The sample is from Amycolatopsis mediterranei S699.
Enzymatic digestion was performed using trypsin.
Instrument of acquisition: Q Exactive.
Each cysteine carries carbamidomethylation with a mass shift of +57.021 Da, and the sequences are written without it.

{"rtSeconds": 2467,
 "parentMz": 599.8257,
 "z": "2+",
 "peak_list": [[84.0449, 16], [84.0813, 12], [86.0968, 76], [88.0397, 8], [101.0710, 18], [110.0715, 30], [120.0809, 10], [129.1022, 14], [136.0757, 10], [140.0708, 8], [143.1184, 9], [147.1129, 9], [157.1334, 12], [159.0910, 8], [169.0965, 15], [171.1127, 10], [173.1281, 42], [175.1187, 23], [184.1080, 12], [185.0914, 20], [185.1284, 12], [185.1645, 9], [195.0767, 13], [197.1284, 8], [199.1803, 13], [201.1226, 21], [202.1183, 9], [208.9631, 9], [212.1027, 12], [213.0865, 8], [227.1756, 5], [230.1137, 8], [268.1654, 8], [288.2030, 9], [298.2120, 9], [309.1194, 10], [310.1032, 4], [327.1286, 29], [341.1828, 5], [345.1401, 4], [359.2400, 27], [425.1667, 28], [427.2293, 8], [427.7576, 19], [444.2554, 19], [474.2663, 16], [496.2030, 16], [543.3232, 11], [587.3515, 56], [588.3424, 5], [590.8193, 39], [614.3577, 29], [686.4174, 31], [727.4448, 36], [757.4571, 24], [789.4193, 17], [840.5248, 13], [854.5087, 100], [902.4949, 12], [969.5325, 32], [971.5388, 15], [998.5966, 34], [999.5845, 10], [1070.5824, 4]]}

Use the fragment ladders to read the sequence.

For precursor m/z 599.8257 and charge 2+: neutral mass 1197.637 Da.

y series, C-terminal residue first, counted from water plus a proton (19.018):
y1 175.1187: +156.1009 = R
y2 288.2030: +113.0843 = L/I
y3 359.2400: +71.0370 = A
y4 474.2663: +115.0263 = D
y5 587.3515: +113.0852 = L/I
y6 686.4174: +99.0659 = V
y7 757.4571: +71.0397 = A
y8 854.5087: +97.0516 = P
y9 969.5325: +115.0238 = D
y10 1070.5824: +101.0499 = T
The last y ion falls 128.06 short of MH+, which corresponds to Q

Beginning at a proton (1.007), read the b ions from the N-terminus:
b2 230.1137: +229.1064 = possibly Q + T (order not shown)
b3 345.1401: +115.0264 = D

The peptide matched here is QTDPAVLDALR; its mass is calculated as 1197.635 Da. Note that the steps do not separate L from I.

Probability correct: 99%
Fragment assignments: 84.04 Q-NH3 immonium, 86.10 L/I immonium, 88.04 D immonium, 101.07 a1, 143.12 int AV-CO, 157.13 int AL-CO, 169.10 int PA, 171.11 int AV, 175.12 y1, 185.13 int AL, 202.12 a2, 212.10 b2-H2O, 213.09 b2-NH3, 230.11 b2, 268.17 int PAV, 288.20 y2, 327.13 b3-H2O, 345.14 b3, 359.24 y3, 425.17 b4-NH3, 427.76 y8++, 474.27 y4, 496.20 b5-NH3, 587.35 y5, 590.82 prec-H2O++, 686.42 y6, 757.46 y7, 854.51 y8, 969.53 y9, 1070.58 y10